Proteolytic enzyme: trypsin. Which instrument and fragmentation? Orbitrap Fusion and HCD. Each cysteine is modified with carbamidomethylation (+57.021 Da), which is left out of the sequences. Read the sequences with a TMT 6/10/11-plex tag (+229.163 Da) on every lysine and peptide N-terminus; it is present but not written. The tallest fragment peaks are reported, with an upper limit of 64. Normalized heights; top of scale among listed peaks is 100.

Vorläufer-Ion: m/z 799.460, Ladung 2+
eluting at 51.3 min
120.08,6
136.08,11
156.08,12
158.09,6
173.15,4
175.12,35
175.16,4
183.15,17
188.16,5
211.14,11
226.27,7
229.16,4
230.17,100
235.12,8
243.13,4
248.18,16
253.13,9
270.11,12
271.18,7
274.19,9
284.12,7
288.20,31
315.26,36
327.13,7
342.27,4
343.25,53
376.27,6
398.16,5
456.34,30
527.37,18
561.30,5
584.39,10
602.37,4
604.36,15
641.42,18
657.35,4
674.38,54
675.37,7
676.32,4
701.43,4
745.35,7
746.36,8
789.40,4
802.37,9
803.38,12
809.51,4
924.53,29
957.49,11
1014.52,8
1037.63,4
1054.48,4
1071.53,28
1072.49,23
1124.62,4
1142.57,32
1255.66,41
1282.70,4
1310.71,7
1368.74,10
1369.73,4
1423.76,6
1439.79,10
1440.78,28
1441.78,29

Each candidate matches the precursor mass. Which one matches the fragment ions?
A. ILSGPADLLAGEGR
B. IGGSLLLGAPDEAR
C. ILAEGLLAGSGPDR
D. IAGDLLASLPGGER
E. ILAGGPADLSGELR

Answer: E

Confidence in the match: 99%
Ion assignments: 230.17 [whole tag] | 674.38 [y(6)] | 343.25 [b(1)] | 1255.66 [y(13)] | 315.26 [a(1)] | 175.12 [y(1)] | 1142.57 [y(12)] | 288.20 [y(2)] | 456.34 [b(2)] | 924.53 [b(8)] | 1071.53 [y(11)] | 527.37 [b(3)] | 641.42 [b(5)] | 957.49 [y(9)] | 584.39 [b(4)] | 1014.52 [y(10)] | 284.12 [internal PAD] | 271.18 [y(2)-17] | 1310.71 [b(12)] | 158.09 [y(1)-17] | 561.30 [y(5)] | 809.51 [b(7)] | 243.13 [internal EL] | 789.40 [y(7)] | 657.35 [y(6)-17] | 1037.63 [b(9)]